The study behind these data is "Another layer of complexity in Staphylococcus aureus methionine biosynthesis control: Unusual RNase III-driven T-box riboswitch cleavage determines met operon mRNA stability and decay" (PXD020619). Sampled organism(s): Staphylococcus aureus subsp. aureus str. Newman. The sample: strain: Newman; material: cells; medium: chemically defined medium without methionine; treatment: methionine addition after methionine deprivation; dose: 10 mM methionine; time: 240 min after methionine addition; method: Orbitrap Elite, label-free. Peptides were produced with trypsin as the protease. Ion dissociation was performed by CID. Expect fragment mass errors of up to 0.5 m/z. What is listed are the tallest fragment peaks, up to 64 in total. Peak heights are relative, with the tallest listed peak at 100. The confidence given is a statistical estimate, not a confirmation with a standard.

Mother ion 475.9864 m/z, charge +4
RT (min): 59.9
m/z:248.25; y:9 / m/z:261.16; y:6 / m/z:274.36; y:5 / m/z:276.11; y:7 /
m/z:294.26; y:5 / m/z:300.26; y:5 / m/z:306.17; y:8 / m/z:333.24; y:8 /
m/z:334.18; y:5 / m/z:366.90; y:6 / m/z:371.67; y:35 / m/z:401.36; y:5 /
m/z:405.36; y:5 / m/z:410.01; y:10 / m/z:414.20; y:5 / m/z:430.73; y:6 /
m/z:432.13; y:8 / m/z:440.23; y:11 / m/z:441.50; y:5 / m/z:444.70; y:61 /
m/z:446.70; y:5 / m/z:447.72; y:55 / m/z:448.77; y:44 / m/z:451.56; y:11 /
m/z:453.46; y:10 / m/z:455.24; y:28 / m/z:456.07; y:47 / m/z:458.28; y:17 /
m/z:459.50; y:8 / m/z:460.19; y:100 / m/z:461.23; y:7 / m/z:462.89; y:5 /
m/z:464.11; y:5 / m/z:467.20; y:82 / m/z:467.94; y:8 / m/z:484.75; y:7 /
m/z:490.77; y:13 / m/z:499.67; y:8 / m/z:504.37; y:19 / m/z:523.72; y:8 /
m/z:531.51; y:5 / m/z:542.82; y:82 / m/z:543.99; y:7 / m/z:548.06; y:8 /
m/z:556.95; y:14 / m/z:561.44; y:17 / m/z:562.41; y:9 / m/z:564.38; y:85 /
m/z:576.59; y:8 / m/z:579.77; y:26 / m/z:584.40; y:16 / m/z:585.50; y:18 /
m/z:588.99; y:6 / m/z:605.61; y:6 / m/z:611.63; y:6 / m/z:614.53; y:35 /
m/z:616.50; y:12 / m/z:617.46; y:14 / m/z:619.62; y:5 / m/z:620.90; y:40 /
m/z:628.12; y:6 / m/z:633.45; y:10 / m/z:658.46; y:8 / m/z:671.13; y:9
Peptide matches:
1. M(+15.99)QGVEIDDKHVEVMVR (prob. 99%)
Mods: oxidation on M1 | Elemental formula: C79H133N23O27S2 | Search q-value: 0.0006 | Source protein: DNA-directed RNA polymerase subunit beta' (rpoC, P60284) | Position in protein: 1061-1076 | Precursor neutral mass: 1899.916 Da
Fragment assignments: 274.36 is y2, 405.36 is y3, 504.37 is y4, 633.45 is y5, 556.95 is y9^2+, 371.67 is y9^3+, 614.53 is y10^2+, 671.13 is y11^2+, 447.72 is y11^3+, 542.82 is y14^3+, 276.11 is b2, 333.24 is b3, 432.13 is b4, 561.44 is b5, 248.25 is a2, 576.59 is b10-H2O^2+ or b15^3+, 585.50 is b10^2+ or y15^3+